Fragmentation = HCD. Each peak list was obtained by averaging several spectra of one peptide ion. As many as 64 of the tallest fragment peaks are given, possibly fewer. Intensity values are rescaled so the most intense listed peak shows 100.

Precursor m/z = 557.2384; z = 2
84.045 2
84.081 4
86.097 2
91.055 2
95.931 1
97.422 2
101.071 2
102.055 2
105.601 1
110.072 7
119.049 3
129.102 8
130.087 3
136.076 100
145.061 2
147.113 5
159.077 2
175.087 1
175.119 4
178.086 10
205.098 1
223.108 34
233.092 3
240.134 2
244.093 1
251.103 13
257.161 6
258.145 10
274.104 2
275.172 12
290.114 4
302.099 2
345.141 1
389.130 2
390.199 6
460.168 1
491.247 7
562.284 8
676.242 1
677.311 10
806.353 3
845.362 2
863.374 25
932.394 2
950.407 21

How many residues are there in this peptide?
Residues: 10.

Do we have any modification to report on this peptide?
Modifications to report: none.

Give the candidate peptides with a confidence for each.
1. YSGEDATDQK - 99%

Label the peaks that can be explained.
- immonium Y, 136.076
- a2, 223.108
- y8, 863.374
- y9, 950.407
- b2, 251.103
- y2, 275.172
- y6, 677.311
- y2-NH3, 258.145
- y5, 562.284
- y1-H2O, 129.102
- y4, 491.247
- y3, 390.199
- y2-H2O, 257.161
- y1, 147.113
- immonium K-NH3, 84.081
- b3-H2O, 290.114
- b2-H2O, 233.092
- y7, 806.353
- y1-NH3, 130.087
- y9-H2O, 932.394
- immonium E, 102.055
- internal GED, 302.099
- internal SGE, 274.104
- immonium E-H2O, 84.045
- internal SG, 145.061
- immonium Q, 101.071
- internal SGED, 389.130
- y8-H2O, 845.362
- internal TDQ, 345.141
- internal DQ, 244.093

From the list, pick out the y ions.
y1, y2, y3, y4, y5, y6, y7, y8 and y9.

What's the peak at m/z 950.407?
m/z 950.407 is y9: the last 9 residues (SGEDATDQK), charge 1+.

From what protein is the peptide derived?
dITP/XTP pyrophosphatase (rdgB, P52061), residues 88 to 97.